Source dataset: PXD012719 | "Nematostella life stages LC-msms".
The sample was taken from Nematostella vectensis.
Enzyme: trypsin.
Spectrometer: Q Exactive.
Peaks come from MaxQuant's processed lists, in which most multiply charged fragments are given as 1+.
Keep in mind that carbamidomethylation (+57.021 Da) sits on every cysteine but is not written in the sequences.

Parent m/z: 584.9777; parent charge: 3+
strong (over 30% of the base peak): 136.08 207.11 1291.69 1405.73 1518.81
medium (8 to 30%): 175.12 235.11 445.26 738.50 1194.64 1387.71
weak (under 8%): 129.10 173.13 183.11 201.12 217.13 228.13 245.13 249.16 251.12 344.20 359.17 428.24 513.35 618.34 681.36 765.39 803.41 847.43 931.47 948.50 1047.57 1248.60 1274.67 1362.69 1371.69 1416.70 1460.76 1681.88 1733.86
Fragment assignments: 175.12 is y_1 +R; 445.26 is y_4 +GGR; 948.50 is y_8; 1047.57 is y_9 +V; 1194.64 is y_10 +F; 1291.69 is y_11 +P; 1405.73 is y_12 +N; 1518.81 is y_13 +I; 1681.88 is y_14 +Y; 235.11 is b_2 +AY; 428.24 is y_4-NH3; 803.41 is y_7-NH3; 931.47 is y_8-NH3; 1274.67 is y_11-NH3; 1387.71 is y_12-H2O; 207.11 is a_2; 217.13 is int. PF-CO; 228.13 is int. IN; 245.13 is int. PF; 344.20 is int. PFV; 359.17 is int. NPF; 136.08 is Y immonium
Ranked matches: {"AYINPFVQFIDGGRR": "99%"}
Precursor mass error: +0.3 ppm
Matched intensity: 85%
Backbone bonds with an ion: 9 of 14
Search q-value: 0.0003
Organism: Nematostella vectensis
Observed mass: 1751.911 Da
Order taken from the database: Q8-D11, G12-R14